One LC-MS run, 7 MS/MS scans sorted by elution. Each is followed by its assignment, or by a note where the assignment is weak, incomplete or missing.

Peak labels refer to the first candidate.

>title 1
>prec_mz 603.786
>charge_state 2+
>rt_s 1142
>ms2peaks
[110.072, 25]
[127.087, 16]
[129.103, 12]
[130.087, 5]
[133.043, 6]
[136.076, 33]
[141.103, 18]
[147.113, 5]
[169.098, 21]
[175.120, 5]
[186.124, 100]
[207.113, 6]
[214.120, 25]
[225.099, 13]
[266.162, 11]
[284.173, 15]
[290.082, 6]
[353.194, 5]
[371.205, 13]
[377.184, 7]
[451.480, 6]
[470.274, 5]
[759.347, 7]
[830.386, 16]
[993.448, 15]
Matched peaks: [(110.072, "imm. H"), (129.103, "y1-H2O"), (130.087, "y1-NH3"), (133.043, "imm. C(cam)"), (136.076, "imm. Y"), (147.113, "y1"), (186.124, "a2"), (214.120, "b2"), (225.099, "internal-SH"), (266.162, "y2-H2O"), (284.173, "y2"), (290.082, "internal-C[+57.0215]E"), (353.194, "y3-H2O"), (371.205, "y3"), (377.184, "b3"), (470.274, "y4"), (759.347, "y6"), (830.386, "y7"), (993.448, "y8")]
Ranked matches: {"NVYAC[+57.0215]EVSHK": 0.99}
Calculated monoisotopic mass: 1205.5499 Da | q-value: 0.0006

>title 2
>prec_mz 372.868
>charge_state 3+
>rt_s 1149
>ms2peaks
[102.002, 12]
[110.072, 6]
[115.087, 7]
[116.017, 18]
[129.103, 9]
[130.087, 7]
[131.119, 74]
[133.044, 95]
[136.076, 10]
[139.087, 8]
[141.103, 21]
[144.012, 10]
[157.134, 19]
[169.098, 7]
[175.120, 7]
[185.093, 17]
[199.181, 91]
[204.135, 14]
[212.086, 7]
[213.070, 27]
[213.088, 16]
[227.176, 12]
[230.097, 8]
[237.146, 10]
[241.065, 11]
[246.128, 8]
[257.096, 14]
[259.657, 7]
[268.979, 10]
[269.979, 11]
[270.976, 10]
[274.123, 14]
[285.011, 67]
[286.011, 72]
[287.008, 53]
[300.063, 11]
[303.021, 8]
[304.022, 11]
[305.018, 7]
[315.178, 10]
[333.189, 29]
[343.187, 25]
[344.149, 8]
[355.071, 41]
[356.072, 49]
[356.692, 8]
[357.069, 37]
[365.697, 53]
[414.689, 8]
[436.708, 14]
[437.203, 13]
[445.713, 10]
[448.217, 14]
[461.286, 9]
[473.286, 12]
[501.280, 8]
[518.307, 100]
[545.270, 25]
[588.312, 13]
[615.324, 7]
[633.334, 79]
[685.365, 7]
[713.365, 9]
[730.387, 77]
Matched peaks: nothing assigned
Ranked matches: unassigned

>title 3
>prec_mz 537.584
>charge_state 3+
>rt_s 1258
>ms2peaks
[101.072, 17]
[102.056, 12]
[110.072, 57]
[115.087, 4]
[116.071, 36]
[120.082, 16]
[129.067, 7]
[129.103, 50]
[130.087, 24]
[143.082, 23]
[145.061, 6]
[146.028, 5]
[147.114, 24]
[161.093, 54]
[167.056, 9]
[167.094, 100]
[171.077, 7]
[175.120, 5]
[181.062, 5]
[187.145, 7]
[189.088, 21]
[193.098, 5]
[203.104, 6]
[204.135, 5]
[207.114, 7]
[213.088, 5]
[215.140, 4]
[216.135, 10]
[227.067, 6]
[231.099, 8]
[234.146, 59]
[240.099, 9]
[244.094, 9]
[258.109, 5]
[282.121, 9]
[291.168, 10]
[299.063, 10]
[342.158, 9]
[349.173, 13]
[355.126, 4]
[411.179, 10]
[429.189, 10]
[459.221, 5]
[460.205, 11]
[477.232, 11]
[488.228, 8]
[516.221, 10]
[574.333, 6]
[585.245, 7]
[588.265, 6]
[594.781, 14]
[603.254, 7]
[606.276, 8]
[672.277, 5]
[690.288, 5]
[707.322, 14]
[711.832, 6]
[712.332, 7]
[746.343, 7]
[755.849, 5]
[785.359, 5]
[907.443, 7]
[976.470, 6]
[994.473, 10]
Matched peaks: [(101.072, "imm. Q"), (102.056, "imm. E"), (110.072, "imm. H"), (120.082, "imm. F"), (129.103, "y1-H2O"), (130.087, "y1-NH3"), (147.114, "y1"), (161.093, "a2"), (171.077, "b2-H2O"), (187.145, "internal-LT-CO"), (189.088, "b2"), (203.104, "internal-TE-CO"), (213.088, "internal-TE-H2O"), (215.140, "internal-LT"), (216.135, "y2-H2O"), (231.099, "internal-TE"), (234.146, "y2"), (244.094, "internal-QD"), (258.109, "b3-H2O"), (282.121, "internal-H[+57.0215]S"), (342.158, "internal-FH[+57.0215]"), (349.173, "y3"), (411.179, "internal-SFH[+57.0215]-H2O"), (429.189, "internal-SFH[+57.0215]"), (459.221, "y4-H2O"), (460.205, "y4-NH3"), (477.232, "y4"), (516.221, "internal-SSFH[+57.0215]"), (588.265, "y5-H2O"), (594.781, "y10++"), (606.276, "y5"), (707.322, "y6"), (711.832, "y12++"), (712.332, "y12++ isotope"), (746.343, "y13-H2O++"), (907.443, "y8"), (976.470, "y9-H2O"), (994.473, "y9")]
Ranked matches: {"TSSFH[+57.0215]SSLTEQDSK": 0.90}
Calculated monoisotopic mass: 1609.7220 Da | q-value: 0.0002

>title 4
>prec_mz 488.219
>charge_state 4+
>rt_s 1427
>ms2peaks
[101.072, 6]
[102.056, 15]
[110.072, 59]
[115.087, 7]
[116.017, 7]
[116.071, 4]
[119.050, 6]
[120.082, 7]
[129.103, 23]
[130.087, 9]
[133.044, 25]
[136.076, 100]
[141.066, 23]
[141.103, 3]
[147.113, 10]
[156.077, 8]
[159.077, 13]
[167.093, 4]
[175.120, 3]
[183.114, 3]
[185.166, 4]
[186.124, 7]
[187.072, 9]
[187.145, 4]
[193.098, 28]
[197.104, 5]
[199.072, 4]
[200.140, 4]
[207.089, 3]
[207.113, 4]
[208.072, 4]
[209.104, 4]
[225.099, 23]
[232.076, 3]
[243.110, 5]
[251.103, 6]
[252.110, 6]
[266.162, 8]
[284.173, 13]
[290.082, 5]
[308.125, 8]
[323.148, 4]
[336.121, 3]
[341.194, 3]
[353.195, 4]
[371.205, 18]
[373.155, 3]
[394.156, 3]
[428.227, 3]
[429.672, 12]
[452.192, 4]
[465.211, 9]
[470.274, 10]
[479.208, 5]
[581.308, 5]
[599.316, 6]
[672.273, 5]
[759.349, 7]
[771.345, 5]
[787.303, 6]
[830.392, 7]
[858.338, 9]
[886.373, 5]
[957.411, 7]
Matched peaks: [(102.056, "imm. E"), (110.072, "imm. H"), (129.103, "y1-H2O"), (130.087, "y1-NH3"), (133.044, "imm. C(cam)"), (136.076, "imm. Y"), (147.113, "y1"), (159.077, "a2"), (187.072, "b2"), (197.104, "internal-SH-CO"), (207.089, "internal-SH-H2O"), (225.099, "internal-SH"), (232.076, "internal-AC[+57.0215]"), (266.162, "y2-H2O"), (284.173, "y2"), (290.082, "internal-C[+57.0215]E"), (353.195, "y3-H2O"), (371.205, "y3"), (429.672, "b7++"), (470.274, "y4"), (479.208, "b8++"), (581.308, "y5-H2O"), (599.316, "y5"), (759.349, "y6"), (830.392, "y7"), (858.338, "b7"), (957.411, "b8")]
Ranked matches: {"ADYEAH[+57.0215]NVYAC[+57.0215]EVSHK": 0.50, "ADYE[+57.0215]AHNVYAC[+57.0215]EVSHK": 0.15, "[+57.0215]-ADYEAHNVYAC[+57.0215]EVSHK": 0.10, "none of these": 0.25}

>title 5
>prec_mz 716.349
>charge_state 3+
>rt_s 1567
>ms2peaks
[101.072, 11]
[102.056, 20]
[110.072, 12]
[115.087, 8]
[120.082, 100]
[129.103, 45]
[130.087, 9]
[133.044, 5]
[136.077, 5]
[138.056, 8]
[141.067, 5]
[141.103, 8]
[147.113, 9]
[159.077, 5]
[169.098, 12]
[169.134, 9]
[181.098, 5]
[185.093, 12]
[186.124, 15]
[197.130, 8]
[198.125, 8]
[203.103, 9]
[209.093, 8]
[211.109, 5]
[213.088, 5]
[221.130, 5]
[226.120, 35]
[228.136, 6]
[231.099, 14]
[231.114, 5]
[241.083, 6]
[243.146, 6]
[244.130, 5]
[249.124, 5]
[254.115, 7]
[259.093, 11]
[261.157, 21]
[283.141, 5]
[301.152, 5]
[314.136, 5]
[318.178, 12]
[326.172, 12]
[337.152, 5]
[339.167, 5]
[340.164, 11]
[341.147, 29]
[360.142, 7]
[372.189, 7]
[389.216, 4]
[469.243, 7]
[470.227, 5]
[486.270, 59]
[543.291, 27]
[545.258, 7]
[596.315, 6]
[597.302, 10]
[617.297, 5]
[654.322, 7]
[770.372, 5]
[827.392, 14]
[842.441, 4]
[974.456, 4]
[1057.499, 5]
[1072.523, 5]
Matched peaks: [(101.072, "imm. Q"), (102.056, "imm. E"), (120.082, "imm. F"), (129.103, "y1-H2O"), (130.087, "y1-NH3"), (147.113, "y1"), (169.134, "internal-PV-CO"), (185.093, "internal-TT-H2O"), (186.124, "internal-GK"), (197.130, "internal-PV"), (198.125, "internal-QP-CO"), (203.103, "internal-TT"), (213.088, "internal-TE-H2O"), (221.130, "internal-FT-CO"), (226.120, "internal-QP"), (228.136, "internal-VQ"), (231.099, "internal-TE"), (231.114, "internal-FT-H2O"), (241.083, "internal-EE-H2O"), (243.146, "y2-H2O"), (244.130, "y2-NH3"), (249.124, "internal-FT"), (259.093, "internal-EE"), (261.157, "y2"), (326.172, "internal-PVE"), (340.164, "b3-H2O"), (341.147, "b3-NH3"), (360.142, "internal-TEE"), (372.189, "y3-NH3"), (389.216, "y3"), (469.243, "y4-NH3"), (470.227, "internal-PVESG"), (486.270, "y4"), (597.302, "y5-NH3"), (617.297, "internal-PVESGF"), (770.372, "b7"), (827.392, "b8"), (842.441, "y7"), (974.456, "b9"), (1057.499, "b10-H2O"), (1072.523, "y9")]
Ranked matches: {"[+57.0215]-DGKPVESGFTTEEVQPQNK": 0.30, "DGKPVE[+57.0215]SGFTTEEVQPQNK": 0.15, "DGK[+57.0215]PVESGFTTEEVQPQNK": 0.15, "D[+57.0215]GKPVESGFTTEEVQPQNK": 0.10, "none of these": 0.30}

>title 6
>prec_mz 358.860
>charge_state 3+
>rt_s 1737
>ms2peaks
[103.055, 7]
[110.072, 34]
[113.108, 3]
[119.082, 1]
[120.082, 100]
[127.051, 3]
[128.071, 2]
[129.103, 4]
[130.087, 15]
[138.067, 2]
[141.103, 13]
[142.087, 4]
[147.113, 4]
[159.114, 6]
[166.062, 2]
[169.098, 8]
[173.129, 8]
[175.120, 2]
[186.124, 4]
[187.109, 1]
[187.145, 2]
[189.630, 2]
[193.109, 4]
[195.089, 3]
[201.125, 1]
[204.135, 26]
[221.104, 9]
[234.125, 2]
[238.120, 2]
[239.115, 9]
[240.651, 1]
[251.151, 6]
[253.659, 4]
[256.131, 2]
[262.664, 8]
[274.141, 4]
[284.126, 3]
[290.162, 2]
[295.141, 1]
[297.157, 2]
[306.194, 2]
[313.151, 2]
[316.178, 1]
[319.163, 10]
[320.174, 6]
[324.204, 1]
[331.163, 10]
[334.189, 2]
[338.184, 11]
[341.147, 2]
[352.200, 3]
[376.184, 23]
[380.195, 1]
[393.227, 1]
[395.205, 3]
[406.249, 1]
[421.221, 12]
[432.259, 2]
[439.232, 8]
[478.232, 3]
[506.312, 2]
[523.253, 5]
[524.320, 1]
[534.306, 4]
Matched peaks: [(110.072, "imm. H"), (120.082, "imm. F"), (129.103, "y1-H2O"), (130.087, "y1-NH3"), (147.113, "y1"), (173.129, "a2"), (201.125, "b2"), (221.104, "internal-HT-H2O"), (239.115, "internal-HT"), (251.151, "internal-LH"), (319.163, "y2"), (320.174, "b3-H2O"), (334.189, "internal-LHT-H2O"), (338.184, "b3"), (352.200, "internal-LHT"), (376.184, "y3"), (421.221, "b4-H2O"), (439.232, "b4"), (523.253, "y4"), (534.306, "b5-H2O")]
Ranked matches: {"SLHTLFGD[+57.0215]K": 0.45, "SLHTLFGDK[+57.0215]": 0.30, "none of these": 0.25}

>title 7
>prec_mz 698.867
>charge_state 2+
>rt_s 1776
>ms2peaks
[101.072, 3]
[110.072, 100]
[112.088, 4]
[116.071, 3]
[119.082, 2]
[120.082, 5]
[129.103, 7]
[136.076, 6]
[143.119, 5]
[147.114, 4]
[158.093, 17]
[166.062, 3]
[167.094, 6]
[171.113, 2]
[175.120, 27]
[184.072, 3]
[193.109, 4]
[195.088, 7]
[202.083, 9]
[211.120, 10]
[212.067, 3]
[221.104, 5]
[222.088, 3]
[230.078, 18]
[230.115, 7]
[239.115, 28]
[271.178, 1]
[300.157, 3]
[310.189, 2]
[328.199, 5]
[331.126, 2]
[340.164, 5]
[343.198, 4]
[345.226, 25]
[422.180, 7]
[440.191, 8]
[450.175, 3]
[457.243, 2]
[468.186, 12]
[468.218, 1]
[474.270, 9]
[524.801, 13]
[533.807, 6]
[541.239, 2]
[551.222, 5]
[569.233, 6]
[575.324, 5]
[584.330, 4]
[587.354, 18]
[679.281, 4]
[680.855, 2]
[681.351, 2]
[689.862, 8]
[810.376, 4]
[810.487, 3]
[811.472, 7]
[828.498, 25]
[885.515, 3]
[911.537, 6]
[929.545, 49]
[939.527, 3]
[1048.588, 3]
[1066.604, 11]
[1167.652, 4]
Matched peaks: [(101.072, "imm. Q"), (110.072, "imm. H"), (112.088, "imm. R-NH3"), (143.119, "internal-GL-CO"), (158.093, "y1-NH3"), (171.113, "internal-GL"), (175.120, "y1"), (202.083, "a2"), (211.120, "internal-TH-CO"), (212.067, "b2-H2O"), (221.104, "internal-TH-H2O"), (230.078, "b2"), (230.115, "internal-TQ"), (239.115, "internal-TH"), (271.178, "y2-NH3"), (300.157, "internal-LEG"), (328.199, "y3-NH3"), (331.126, "b3"), (340.164, "internal-THT"), (343.198, "internal-TQI"), (345.226, "y3"), (440.191, "a4"), (450.175, "b4-H2O"), (457.243, "y4-NH3"), (468.186, "b4"), (474.270, "y4"), (524.801, "y9-H2O++"), (533.807, "y9++"), (541.239, "a5"), (551.222, "b5-H2O"), (569.233, "b5"), (575.324, "y10-H2O++"), (584.330, "y10++"), (587.354, "y5"), (679.281, "b6-H2O"), (689.862, "parent-H2O++"), (810.376, "b7"), (810.487, "y7-H2O"), (811.472, "y7-NH3"), (828.498, "y7"), (911.537, "y8-H2O"), (929.545, "y8"), (1048.588, "y9-H2O"), (1066.604, "y9"), (1167.652, "y10")]
Ranked matches: {"[+57.0215]-GDTHTQILEGLR": 0.70, "none of these": 0.30}

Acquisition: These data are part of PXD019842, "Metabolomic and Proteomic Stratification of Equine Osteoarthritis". organism=Equus caballus. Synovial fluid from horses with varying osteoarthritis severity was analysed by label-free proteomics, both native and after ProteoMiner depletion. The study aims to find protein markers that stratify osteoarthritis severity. The sample: material: synovial fluid; extract: native (no depletion). Cleaved with trypsin. Recorded on Q Exactive.